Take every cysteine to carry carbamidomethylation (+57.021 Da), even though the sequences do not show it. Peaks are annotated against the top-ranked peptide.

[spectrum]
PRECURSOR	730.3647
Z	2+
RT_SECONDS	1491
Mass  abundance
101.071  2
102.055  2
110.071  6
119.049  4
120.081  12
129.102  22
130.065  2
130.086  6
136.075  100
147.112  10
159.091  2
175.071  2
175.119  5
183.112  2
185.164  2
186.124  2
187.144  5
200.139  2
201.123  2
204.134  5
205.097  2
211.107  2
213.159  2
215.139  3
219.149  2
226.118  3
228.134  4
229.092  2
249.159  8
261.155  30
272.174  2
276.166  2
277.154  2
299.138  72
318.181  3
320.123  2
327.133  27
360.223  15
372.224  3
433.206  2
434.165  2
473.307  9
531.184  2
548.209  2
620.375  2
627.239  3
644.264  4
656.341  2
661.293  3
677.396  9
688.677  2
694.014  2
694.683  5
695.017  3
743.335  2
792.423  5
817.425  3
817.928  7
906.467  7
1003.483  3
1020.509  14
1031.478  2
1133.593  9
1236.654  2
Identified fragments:
120.081  imm. F
129.102  y1-H2O
130.086  y1-NH3
136.075  imm. Y
147.112  y1
185.164  LV-CO internal
186.124  y2-H2O
200.139  IN-CO internal
204.134  y2
205.097  GF internal
213.159  LV internal
228.134  IN internal
229.092  NN internal
249.159  YI-CO internal
261.155  y3
277.154  YI internal
299.138  a2
318.181  GFL internal
320.123  DGF internal
327.133  b2
360.223  y4
433.206  DGFL internal
434.165  NDGF internal
473.307  y5
620.375  y6
677.396  y7
792.423  y8
906.467  y9
1003.483  y10-NH3
1020.509  y10
1133.593  y11
Sequence: YYINNDGFLVGGK, almost certain, 99%
Modified residues: none
Elemental formula: C68H98N16O20
Monoisotopic mass: 1458.7143 Da
Precursor error: +0.4 ppm
Bond coverage: 11 of 12
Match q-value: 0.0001
Protein match: Copper amine oxidase-like domain-containing protein (Cthe_1912, A3DGQ2)
Protein positions: 316-328
Taxon: Acetivibrio thermocellus

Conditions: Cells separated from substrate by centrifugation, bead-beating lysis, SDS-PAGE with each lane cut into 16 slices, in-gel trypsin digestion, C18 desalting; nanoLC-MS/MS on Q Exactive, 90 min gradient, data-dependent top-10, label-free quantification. The sample: organism: SEM1b microbial consortium (Ruminiclostridium thermocellum, Coprothermobacter proteolyticus, Methanothermobacter thermautotrophicus and others); material: cells from culture; medium: spruce cellulose medium; time: 18 h. The enzyme used for digestion was trypsin. These are HCD spectra acquired on Q Exactive.